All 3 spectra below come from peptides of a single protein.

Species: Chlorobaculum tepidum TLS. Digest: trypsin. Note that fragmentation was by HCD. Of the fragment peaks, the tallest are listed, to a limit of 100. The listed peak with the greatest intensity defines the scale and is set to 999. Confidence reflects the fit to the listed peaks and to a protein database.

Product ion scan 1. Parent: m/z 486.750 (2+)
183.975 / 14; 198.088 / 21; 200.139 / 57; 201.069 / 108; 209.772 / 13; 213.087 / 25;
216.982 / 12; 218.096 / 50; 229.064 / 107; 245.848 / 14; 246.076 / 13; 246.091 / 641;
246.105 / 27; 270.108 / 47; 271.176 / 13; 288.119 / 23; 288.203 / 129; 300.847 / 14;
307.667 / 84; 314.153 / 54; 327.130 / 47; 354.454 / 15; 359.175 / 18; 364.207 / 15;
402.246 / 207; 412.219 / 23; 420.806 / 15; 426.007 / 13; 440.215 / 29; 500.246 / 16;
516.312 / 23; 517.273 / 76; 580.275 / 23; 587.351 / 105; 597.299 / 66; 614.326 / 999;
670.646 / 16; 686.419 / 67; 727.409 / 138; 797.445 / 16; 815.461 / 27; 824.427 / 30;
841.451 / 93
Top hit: MNIPDNLR [0.99]
Peak annotations: 614.326 y5, 246.091 b2, 402.246 y3, 727.409 y6, 288.203 y2, 229.064 b2-NH3, 841.451 y7, 307.667 y5^2, 517.273 y4, 597.299 y5-NH3, 218.096 a2, 327.130 int. PDN, 824.427 y7-NH3, 440.215 int. NIPD, 213.087 int. PD, 359.175 b3, 500.246 y4-NH3, 364.207 y6^2, 271.176 y2-NH3
Apparently also in the isolation window: ASEVALDLR/2 at m/z 487.27, with 288.119 b3, 516.312 y4, 587.351 y5, 686.419 y6, 815.461 y7

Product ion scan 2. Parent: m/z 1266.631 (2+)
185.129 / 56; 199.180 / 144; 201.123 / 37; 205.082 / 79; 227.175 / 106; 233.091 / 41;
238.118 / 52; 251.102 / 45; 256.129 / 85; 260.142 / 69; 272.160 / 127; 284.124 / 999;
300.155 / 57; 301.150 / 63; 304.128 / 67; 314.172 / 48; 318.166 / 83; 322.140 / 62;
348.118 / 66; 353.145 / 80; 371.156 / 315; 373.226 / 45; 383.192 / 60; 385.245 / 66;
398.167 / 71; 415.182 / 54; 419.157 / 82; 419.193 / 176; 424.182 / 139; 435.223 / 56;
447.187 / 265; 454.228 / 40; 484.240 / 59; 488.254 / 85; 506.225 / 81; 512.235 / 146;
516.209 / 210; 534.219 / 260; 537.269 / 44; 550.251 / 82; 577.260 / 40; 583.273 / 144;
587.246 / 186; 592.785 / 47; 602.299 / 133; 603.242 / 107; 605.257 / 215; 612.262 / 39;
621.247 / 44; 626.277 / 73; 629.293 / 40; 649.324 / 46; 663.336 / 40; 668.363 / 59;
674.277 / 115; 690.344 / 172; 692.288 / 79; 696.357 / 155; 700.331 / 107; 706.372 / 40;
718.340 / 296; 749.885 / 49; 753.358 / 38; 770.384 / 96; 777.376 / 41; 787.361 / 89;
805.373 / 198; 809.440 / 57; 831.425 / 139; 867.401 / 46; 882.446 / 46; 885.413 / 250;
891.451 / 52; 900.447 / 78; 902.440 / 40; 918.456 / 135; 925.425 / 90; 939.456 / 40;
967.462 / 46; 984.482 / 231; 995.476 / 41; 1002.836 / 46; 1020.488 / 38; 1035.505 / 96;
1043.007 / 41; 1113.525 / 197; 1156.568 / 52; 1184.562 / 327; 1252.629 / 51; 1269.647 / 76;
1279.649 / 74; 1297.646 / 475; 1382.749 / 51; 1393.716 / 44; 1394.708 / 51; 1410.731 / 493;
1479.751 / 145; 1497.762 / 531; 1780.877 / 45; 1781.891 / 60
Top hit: MKLDNPADVEALLSPADYSALIGE [0.99]
Peak annotations: 284.124 int. PAD, 1497.762 b14, 1410.731 b13, 1297.646 b12, 1184.562 b11, 371.156 int. SPAD, 447.187 int. PADY, 534.219 int. PADYS, 885.413 b8, 984.482 b9, 605.257 int. PADYSA, 1113.525 b10, 512.235 int. PADVE, 1479.751 b14-H2O, 583.273 int. PADVEA, 602.299 b5, 272.160 int. SAL, 770.384 b7, 1035.505 y10, 488.254 b4, 256.129 int. SPA, 318.166 y3, 205.082 y2, 1269.647 a12, 398.167 int. DNPA, 260.142 b2, 304.128 int. YSA-H2O, 385.245 int. ALLS, 322.140 int. YSA, 383.192 int. PADV, 1781.891 b17+i, 300.155 y3-H2O, 435.223 int. YSAL, 415.182 int. ADVE, 238.118 int. SPA-H2O, 1156.568 a11, 314.172 int. EAL, 649.324 b12^2, 967.462 b9-NH3, 867.401 y8, 1780.877 b17, 373.226 b3, 753.358 b7-NH3

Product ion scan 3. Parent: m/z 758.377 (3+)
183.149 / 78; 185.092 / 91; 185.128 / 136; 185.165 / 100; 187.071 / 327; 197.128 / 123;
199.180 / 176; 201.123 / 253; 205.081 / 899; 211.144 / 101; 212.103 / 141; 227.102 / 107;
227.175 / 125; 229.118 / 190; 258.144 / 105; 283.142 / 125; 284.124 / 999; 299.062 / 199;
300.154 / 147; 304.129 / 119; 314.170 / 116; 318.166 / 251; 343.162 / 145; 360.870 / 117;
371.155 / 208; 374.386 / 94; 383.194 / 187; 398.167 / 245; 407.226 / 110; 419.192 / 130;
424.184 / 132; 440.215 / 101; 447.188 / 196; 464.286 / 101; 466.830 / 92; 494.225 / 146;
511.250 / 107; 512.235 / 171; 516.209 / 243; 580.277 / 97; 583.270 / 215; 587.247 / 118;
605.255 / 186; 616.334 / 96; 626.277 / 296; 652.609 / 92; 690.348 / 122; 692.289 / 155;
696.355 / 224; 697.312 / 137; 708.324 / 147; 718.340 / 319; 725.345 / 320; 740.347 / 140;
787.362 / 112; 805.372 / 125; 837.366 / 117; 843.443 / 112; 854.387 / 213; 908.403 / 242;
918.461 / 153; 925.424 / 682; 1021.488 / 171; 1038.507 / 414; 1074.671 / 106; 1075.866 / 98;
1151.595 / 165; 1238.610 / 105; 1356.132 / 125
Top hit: LDNPADVEALLSPADYSALIGE [0.99]
Peak annotations: 284.124 int. PAD, 205.081 y2, 925.424 b9, 1038.507 b10, 187.071 y2-H2O, 725.345 b7, 626.277 b6, 201.123 a2, 318.166 y3, 398.167 int. DNPA, 908.403 b9-NH3, 583.270 int. PADVEA, 854.387 b8, 371.155 int. SPAD, 447.188 int. PADY, 229.118 b2, 383.194 int. PADV, 605.255 int. PADYSA, 199.180 int. LL-CO, 512.235 int. PADVE, 1021.488 b10-NH3, 1151.595 b11, 300.154 y3-H2O, 708.324 b7-NH3, 494.225 b5-NH3, 343.162 b3, 212.103 int. NP, 185.128 int. AL, 283.142 int. NPA, 227.175 int. LL, 837.366 b8-NH3, 314.170 int. EAL, 511.250 b5, 440.215 b4, 185.092 int. SP

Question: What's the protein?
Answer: Glycine cleavage system H protein (gcvH, Q8KC04).

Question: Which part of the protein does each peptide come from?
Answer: MNIPDNLR (1-8), MKLDNPADVEALLSPADYSALIGE (104-127), LDNPADVEALLSPADYSALIGE (106-127).

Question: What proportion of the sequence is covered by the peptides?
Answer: Out of 127 residues, 32; that is 25%.